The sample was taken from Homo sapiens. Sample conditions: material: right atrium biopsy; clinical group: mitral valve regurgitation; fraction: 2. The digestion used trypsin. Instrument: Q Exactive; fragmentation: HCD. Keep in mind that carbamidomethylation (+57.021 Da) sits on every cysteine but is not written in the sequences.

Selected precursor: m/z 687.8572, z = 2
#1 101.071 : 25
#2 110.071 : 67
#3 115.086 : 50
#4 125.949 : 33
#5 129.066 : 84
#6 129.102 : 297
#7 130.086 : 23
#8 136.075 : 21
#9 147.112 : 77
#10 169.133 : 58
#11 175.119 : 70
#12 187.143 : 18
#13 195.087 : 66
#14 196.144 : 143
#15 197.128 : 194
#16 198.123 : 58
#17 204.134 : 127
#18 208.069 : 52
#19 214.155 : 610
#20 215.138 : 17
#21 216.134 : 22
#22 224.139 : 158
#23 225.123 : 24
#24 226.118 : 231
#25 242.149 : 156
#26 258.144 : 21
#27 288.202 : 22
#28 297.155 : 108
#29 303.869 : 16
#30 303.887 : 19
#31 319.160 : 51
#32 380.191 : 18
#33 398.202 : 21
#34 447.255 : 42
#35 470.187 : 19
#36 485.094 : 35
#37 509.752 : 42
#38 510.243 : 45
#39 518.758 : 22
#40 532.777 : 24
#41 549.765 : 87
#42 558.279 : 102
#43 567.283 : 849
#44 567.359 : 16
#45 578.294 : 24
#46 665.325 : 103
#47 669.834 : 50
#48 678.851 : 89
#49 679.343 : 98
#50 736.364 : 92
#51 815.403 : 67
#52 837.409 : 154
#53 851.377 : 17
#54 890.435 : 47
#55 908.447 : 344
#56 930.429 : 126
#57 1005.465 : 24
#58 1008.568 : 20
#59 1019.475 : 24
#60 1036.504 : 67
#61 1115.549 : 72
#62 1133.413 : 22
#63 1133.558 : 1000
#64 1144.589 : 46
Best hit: QIPQATASMKDGK, 99%
Chemical formula: C57H99N17O20S | Precursor error: +1.9 ppm | Bond coverage: 11 of 12 | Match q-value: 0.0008 | Species: Homo sapiens | Residues the ladder does not order: Q1-I2
Peak labels: y1 at 147.112, y2 at 204.134, y3 at 319.160, y4 at 447.255, y5 at 578.294, y6 at 665.325, y7 at 736.364, y8 at 837.409, y9 at 908.447, y10 at 1036.504, y10++ at 518.758, y11 at 1133.558, y11++ at 567.283, b2 at 242.149, y1-H2O at 129.102, y1-NH3 at 130.086, y9-H2O at 890.435, y10-NH3 at 1019.475, y10-H2O++ at 509.752, y10-NH3++ at 510.243, y11-H2O at 1115.549, y11-H2O++ at 558.279, b2-H2O at 224.139, b2-NH3 at 225.123, a1 at 101.071, a2 at 214.155, precursor-H2O++ at 678.851, precursor-NH3++ at 679.343, internal PQ-CO at 198.123, internal PQ at 226.118, internal PQA at 297.155, internal PQAT at 398.202